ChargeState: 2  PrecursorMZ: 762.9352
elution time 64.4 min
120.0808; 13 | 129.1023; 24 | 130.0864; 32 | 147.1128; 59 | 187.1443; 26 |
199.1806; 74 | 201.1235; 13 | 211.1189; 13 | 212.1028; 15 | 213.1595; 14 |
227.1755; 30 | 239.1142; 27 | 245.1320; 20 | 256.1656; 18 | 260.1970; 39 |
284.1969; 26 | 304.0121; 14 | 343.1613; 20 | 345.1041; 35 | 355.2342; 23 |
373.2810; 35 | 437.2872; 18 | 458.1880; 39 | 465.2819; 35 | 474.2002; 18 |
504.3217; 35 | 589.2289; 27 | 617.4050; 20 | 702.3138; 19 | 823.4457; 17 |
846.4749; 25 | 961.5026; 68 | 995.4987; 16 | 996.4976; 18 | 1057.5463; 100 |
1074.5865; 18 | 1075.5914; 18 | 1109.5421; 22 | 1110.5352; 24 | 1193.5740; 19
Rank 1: VLAALPAAELVQACR
Confidence: 0.50
Other candidates: n/a
Precursor neutral mass: 1523.856 Da
Peak assignments: y10 (1057.5463); b2 (213.1595); b3 (284.1969); b4 (355.2342)

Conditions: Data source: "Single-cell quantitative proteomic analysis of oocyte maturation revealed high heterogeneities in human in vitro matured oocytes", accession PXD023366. The analysed material came from Homo sapiens. Experimental condition: material: oocyte (single cell); time: germinal vesicle stage; treatment: none (immature). Proteins were cut into peptides with trypsin. The spectra come from Q Exactive HF, and fragmentation was by HCD.